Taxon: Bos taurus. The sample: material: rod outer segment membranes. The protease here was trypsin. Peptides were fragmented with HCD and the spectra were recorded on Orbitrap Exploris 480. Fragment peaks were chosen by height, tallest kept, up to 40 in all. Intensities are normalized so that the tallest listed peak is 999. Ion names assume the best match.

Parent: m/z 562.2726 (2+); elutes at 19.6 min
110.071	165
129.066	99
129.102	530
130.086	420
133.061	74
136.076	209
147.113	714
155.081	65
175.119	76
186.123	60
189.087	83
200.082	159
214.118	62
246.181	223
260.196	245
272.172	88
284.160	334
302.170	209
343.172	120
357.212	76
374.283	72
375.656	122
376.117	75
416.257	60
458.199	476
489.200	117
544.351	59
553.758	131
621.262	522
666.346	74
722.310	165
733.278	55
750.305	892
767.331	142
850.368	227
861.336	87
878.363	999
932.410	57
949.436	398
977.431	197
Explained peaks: 147.113 [y1], 246.181 [y2], 666.346 [y5], 343.172 [b3], 458.199 [b4], 621.262 [b5], 750.305 [b6], 375.656 [b6^2], 878.363 [b7], 977.431 [b8], 129.102 [y1-H2O], 130.086 [y1-NH3], 357.212 [y3-NH3], 733.278 [b6-NH3], 861.336 [b7-NH3], 722.310 [a6], 850.368 [a7], 949.436 [a8], 553.758 [prec-NH3^2], 136.076 [Imm-Y]
Best hit: RADDYEQVK
Assignment confidence: 0.99
Modifications: none
Chemical formula: C47H74N14O18
Calculated monoisotopic mass: 1122.5306 Da
Precursor error: +0.1 ppm
Bonds covered: 6 of 8
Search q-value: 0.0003
Protein match: V-type proton ATPase subunit d 1 (ATP6V0D1, P61420)
Location: 257-265
Taxon: Bos taurus